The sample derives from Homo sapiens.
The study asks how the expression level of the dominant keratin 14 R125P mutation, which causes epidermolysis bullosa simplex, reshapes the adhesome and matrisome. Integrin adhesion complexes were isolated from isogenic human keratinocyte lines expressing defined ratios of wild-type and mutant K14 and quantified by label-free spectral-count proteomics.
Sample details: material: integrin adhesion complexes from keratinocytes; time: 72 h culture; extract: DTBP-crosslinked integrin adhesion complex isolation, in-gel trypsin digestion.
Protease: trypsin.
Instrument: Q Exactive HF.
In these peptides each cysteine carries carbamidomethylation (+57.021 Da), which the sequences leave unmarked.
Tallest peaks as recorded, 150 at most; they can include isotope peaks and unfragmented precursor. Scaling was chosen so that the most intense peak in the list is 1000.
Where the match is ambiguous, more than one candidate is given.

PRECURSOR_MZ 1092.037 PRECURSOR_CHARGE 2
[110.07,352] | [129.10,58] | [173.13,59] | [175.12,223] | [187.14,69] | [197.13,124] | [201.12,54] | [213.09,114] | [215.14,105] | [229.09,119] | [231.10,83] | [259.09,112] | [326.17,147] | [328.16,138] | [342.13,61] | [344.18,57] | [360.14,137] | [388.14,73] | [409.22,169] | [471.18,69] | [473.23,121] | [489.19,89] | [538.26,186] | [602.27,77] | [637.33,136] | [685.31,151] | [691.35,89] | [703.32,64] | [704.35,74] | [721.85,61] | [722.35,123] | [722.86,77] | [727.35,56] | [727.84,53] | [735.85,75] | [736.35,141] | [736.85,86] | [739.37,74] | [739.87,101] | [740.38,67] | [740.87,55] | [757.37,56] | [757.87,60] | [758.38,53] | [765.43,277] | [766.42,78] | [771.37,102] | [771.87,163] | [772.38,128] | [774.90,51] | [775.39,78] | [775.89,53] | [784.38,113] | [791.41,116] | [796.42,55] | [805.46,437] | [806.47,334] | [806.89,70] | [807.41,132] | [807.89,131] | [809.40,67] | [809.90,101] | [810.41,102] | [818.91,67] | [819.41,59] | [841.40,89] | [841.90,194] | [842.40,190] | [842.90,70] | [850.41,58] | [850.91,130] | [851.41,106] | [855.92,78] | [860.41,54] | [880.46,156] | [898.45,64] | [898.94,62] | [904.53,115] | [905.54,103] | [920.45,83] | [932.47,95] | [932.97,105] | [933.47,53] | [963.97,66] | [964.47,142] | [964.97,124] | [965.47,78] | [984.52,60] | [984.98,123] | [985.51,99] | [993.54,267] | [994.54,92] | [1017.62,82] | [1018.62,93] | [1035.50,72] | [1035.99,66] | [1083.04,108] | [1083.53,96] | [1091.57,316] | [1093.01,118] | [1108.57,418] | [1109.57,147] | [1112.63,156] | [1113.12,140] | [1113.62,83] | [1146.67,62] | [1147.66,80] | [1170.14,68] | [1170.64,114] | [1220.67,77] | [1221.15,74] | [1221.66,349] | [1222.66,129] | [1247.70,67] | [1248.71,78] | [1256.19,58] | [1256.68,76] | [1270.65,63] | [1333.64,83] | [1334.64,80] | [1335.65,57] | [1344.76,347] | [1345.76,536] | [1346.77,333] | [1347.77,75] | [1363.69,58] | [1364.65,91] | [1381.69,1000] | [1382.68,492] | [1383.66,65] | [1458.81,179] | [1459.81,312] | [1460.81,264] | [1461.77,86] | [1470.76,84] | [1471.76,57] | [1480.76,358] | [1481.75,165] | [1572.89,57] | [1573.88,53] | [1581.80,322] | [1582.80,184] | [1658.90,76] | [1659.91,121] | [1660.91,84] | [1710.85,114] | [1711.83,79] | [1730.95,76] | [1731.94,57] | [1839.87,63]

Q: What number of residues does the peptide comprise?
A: 18 residues long.

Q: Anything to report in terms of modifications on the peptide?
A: Negative.

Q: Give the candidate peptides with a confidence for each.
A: LTEEETVCLDLDKVEAYR
Conf.: high
Other candidates: nothing close

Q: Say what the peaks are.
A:
173.13	int(TV-CO)
175.12	y(1)
187.14	a(2)
197.13	b(2)-H2O
201.12	int(TV)
213.09	int(TE-H2O)
215.14	b(2)
231.10	int(TE)
259.09	int(EE)
326.17	b(3)-H2O
342.13	int(TEE-H2O)
344.18	b(3)
360.14	int(TEE)
388.14	int(EEE)
409.22	y(3)
473.23	b(4)
489.19	int(TEEE)
538.26	y(4)
602.27	b(5)
637.33	y(5)
685.31	b(6)-H2O
691.35	y(11)++
703.32	b(6)
765.43	y(6)
784.38	b(7)-H2O
791.41	y(13)++
855.92	y(14)++
880.46	y(7)
920.45	y(15)++
984.98	y(16)++
993.54	y(8)
994.54	y(8) iso1
1035.50	y(17)++
1083.04	p-H2O++
1108.57	y(9)
1109.57	y(9) iso1
1221.66	y(10)
1222.66	y(10) iso1
1364.65	y(11)-NH3
1381.69	y(11)
1382.68	y(11) iso1
1480.76	y(12)
1481.75	y(12) iso1
1581.80	y(13)
1582.80	y(13) iso1
1710.85	y(14)